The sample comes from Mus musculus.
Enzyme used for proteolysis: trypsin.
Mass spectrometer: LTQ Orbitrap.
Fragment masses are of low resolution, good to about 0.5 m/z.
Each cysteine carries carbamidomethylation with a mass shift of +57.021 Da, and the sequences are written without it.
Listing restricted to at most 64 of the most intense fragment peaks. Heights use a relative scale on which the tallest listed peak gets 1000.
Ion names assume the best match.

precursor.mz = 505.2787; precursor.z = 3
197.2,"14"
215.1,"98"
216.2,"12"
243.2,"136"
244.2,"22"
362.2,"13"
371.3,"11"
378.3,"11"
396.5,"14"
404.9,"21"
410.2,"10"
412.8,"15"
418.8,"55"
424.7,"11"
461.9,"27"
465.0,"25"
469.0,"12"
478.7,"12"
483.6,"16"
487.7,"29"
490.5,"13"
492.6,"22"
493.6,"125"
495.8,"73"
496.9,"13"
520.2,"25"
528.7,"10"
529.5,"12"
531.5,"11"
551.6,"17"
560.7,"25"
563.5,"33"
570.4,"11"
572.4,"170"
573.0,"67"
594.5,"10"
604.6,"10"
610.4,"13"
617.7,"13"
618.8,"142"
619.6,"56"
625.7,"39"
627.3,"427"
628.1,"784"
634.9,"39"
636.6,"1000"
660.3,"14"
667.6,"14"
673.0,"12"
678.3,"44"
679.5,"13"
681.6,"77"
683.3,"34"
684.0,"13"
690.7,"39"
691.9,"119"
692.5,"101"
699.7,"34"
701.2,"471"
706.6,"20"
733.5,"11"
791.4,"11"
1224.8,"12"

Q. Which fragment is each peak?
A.
- y5, 678.3
- y7(2+) +HL, 465.0
- y9(2+) +SQ, 572.4
- y10(2+) +Q, 636.6
- y11(2+) +E, 701.2
- b2 +IE, 243.2
- b8(2+), 492.6
- b11(2+) +QIH, 681.6
- y9-H2O(2+), 563.5
- y10-H2O(2+), 627.3
- y11-H2O(2+), 691.9
- a2, 215.1
- y5 M+1, 679.5

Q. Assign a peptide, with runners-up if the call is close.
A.
  IEQSQHLFQIHK[Label:13C(6)]: very strong

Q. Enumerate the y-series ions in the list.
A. y5, y7, y9, y10 and y11.